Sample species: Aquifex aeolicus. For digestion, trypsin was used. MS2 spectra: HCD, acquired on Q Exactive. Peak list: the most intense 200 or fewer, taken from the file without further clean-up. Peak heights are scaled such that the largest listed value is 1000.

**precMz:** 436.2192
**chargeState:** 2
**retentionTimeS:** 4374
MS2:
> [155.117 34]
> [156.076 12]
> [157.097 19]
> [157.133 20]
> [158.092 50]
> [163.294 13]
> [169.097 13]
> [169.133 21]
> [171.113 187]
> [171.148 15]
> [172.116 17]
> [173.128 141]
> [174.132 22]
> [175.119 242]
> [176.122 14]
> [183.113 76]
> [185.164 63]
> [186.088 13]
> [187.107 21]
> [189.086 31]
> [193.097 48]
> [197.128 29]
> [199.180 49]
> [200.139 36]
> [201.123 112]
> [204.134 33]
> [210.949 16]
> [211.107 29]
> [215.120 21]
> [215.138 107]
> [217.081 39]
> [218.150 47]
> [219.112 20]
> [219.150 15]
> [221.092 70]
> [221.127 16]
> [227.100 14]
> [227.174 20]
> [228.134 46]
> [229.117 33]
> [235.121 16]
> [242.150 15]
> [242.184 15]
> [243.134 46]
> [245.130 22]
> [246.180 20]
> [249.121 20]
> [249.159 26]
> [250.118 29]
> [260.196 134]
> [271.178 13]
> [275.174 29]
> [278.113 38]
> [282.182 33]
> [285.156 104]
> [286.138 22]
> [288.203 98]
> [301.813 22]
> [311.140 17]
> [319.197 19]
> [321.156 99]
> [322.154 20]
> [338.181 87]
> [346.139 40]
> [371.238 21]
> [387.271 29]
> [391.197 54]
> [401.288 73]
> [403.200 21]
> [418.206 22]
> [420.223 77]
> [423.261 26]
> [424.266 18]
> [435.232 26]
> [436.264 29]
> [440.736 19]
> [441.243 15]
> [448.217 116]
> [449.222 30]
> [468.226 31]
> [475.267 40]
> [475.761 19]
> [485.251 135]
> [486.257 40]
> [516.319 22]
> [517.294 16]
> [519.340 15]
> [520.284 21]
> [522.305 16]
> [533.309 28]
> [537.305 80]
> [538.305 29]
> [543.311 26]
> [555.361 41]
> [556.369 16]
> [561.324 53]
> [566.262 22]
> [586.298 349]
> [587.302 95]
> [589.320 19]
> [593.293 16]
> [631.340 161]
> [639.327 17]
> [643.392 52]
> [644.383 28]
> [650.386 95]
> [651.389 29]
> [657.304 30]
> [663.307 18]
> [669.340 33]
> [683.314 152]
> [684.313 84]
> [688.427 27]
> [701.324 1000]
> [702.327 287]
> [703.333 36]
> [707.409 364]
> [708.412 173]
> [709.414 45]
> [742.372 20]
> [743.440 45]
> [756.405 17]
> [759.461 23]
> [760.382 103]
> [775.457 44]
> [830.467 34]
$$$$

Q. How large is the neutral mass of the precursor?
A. Take the m/z, subtract 1.00728, multiply what remains by 2, and you get 870.424 Da.

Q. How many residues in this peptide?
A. The peptide has 7 residues.

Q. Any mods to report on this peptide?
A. No, none.

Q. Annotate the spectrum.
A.
ion	m/z
y1	175.119
y2	338.181
y3	485.251
y4	586.298
y5	701.324
b2	171.113
b3	286.138
y1-17	158.092
y2-17	321.156
y3-17	468.226
y5-18	683.314
b2 isotope	172.116
y1 isotope	176.122
y3 isotope	486.257
y4 isotope	587.302
y5-18 isotope	684.313
y5 isotope	702.327
y5 2nd isotope	703.333

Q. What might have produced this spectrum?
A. GIDTFYR, 98%

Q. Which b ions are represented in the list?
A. b2 and b3.

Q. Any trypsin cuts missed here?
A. There are none.